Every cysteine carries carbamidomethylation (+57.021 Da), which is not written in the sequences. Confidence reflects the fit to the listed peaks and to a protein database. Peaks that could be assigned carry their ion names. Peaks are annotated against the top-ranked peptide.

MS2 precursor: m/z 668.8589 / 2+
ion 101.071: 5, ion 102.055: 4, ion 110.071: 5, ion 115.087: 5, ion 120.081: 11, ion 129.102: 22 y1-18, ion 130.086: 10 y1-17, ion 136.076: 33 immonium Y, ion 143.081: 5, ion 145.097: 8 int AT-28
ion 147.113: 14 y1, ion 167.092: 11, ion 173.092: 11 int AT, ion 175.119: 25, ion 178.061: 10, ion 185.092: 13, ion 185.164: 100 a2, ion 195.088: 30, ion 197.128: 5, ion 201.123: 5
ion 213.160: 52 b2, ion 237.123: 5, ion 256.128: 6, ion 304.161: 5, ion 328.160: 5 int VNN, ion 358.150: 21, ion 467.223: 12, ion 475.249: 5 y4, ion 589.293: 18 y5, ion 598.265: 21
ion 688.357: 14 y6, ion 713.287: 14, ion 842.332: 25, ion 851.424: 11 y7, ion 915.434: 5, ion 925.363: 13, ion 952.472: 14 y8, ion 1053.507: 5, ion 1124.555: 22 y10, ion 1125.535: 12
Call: LVATTYVNNVDK [near certain]
Mods: none
Chemical formula: C59H97N15O20
Calculated monoisotopic mass: 1335.7034 Da
Mass error: -0.1 ppm
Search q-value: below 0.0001
Measured neutral mass: 1335.703 Da
Stretches of unproven order: L1-V2, A3-T4, N9-D11
Probably mixed in: GHYLNSTAATM(ox)EDMYER/3 at m/z 668.95, with y1 175.119, b2 195.088, y2 304.161, b3 358.150, y3 467.223, y4 598.265, y5 713.287, y6 842.332, b9 915.434

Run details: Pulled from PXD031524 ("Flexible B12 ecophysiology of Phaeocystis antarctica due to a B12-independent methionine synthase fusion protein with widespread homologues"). Derived from Phaeocystis antarctica. The proteins had been digested by trypsin. Spectra were acquired on Q Exactive.